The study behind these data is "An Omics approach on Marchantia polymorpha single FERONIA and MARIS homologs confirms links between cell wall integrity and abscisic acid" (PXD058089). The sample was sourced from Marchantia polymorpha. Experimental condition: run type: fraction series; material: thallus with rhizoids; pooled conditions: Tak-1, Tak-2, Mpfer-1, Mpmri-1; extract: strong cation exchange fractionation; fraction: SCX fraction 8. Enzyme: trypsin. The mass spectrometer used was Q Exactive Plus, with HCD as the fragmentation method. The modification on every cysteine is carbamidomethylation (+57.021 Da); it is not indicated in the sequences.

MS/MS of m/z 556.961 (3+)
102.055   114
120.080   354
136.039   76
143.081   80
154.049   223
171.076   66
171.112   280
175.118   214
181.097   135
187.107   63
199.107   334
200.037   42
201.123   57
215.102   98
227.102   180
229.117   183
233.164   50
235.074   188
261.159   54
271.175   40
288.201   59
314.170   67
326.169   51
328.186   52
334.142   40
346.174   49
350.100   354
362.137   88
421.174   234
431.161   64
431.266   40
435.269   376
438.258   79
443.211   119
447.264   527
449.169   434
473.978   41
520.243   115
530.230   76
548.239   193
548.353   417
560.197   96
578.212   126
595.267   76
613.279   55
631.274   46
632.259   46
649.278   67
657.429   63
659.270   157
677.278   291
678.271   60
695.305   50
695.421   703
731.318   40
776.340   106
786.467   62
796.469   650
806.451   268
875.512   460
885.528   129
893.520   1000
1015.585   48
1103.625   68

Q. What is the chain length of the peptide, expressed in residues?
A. 14 residues long.

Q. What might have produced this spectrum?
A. SM(+15.99)DVVEVPTFLFIR (confident)

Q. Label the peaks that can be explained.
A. 102.055 E immonium | 120.080 F immonium | 171.076 b(2)-CH4SO | 171.112 int(PT-CO) | 175.118 y(1) | 181.097 int(PT-H2O) | 187.107 int(DV-CO) | 199.107 int(PT) | 201.123 int(VE-CO) | 215.102 int(DV) | 229.117 int(VE) | 233.164 int(FL-CO) | 235.074 b(2) | 261.159 int(FL) | 271.175 y(2)-NH3 | 288.201 y(2) | 314.170 int(DVV) | 326.169 int(EVP) | 328.186 int(VVE) | 346.174 int(PTF) | 350.100 b(3) | 362.137 int(M(+15.99)DV) | 421.174 a(4) | 431.161 b(4)-H2O | 435.269 y(3) | 438.258 y(7)-H2O^2+ | 443.211 int(DVVE) | 447.264 y(7)^2+ | 449.169 b(4) | 520.243 a(5) | 530.230 b(5)-H2O | 548.239 b(5) | 548.353 y(4) | 613.279 b(6)-CH4SO | 659.270 b(6)-H2O | 677.278 b(6) | 695.421 y(5) | 776.340 b(7) | 796.469 y(6) | 875.512 y(7)-H2O | 893.520 y(7) | 1103.625 y(9)-H2O

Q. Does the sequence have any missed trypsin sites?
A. No, none.

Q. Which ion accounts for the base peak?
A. It is y(7) at m/z 893.520: the last 7 residues (PTFLFIR), charge 1+.

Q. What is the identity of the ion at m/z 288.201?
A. Ion: y(2). m/z: 288.201. Corresponds to the last 2 residues (IR), charge 1+.